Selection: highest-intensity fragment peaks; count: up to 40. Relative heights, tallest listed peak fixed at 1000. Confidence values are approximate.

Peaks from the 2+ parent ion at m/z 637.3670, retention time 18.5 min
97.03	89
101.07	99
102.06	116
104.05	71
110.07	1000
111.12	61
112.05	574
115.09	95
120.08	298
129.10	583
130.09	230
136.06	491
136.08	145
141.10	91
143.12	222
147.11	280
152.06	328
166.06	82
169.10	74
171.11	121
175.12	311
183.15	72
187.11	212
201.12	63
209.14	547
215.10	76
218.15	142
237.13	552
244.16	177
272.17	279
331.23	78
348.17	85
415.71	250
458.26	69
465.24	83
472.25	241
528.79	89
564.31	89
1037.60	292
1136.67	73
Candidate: HVEVVHELLAK
Estimated probability: 0.99
Modified residues: none | Formula: C58H96N16O16 | Calculated mass: 1272.7190 Da | Mass error: +0.3 ppm | Cleavages seen: 8 of 10 | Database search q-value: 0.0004 | From protein: Glutamate--tRNA ligase (gltX, Q9A721) | Protein positions: 88-98 | Protein's organism: Caulobacter vibrioides | Measured neutral mass: 1272.719 Da | Order taken from the database: E3-V4, H6-E7
Peak labels:
| m/z | ion |
|---|---|
| 102.06 | imm E |
| 110.07 | imm H |
| 129.10 | y1-H2O |
| 130.09 | y1-NH3 |
| 147.11 | y1 |
| 201.12 | y2-NH3 |
| 209.14 | a2 |
| 218.15 | y2 |
| 237.13 | b2 |
| 331.23 | y3 |
| 348.17 | b3-H2O |
| 415.71 | b7^2+ |
| 465.24 | b4 |
| 472.25 | b8^2+ |
| 528.79 | b9^2+ |
| 564.31 | b5 |
| 1037.60 | y9 |
| 1136.67 | y10 |

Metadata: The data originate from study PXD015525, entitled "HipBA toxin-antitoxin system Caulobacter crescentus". In terms of species, the sample is from Caulobacter vibrioides NA1000. Sample conditions: strain: NA1000; material: cells; genotype: wild type; time: exponential phase; medium: PYE; extract: SCX fraction, IMAC phosphopeptide enrichment. The digesting enzyme was trypsin. The instrument was Q Exactive, and the fragmentation method was HCD.